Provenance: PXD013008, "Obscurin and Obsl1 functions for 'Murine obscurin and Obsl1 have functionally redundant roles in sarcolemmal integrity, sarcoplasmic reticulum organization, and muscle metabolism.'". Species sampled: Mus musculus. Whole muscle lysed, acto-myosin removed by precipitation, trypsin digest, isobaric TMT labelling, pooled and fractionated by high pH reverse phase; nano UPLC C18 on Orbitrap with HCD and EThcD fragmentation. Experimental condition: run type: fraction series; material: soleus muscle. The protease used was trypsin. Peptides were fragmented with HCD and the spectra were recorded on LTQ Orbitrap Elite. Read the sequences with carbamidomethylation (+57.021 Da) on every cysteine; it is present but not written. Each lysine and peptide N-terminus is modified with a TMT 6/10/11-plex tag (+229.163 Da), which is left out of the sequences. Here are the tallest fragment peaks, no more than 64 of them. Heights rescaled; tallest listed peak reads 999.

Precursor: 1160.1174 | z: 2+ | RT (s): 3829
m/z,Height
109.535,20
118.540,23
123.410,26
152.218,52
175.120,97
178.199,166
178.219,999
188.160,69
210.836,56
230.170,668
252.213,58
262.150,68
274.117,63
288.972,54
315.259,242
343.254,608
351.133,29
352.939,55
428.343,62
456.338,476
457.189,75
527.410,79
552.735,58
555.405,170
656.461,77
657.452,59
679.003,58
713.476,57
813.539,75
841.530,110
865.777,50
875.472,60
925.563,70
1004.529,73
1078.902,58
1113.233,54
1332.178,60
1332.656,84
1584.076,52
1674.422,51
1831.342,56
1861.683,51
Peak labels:
y1: 175.120
cleaved tag: 230.170
y2: 262.150
SW internal: 274.117
a1: 315.259
b1: 343.254
a2: 428.343
b2: 456.338
PTEE internal: 457.189
a3: 527.410
b3: 555.405
b4: 656.461
b5: 713.476
a6: 813.539
b6: 841.530
y7: 875.472
y8: 1004.529
Possible identities: {"LLVTGQM[+15.9949]PTEEQVSWLSR": 0.98}
Modified residues: oxidation on M7
Molecular formula: C99[13C]4H168N25[15N]O32S
Theoretical neutral mass: 2318.2143 Da
Error: +2.6 ppm
Backbone bonds with an ion: 10 of 17
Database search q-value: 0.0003
Source protein: Citrate synthase, mitochondrial (Cs, Q9CZU6)
Measured neutral mass: 2318.220 Da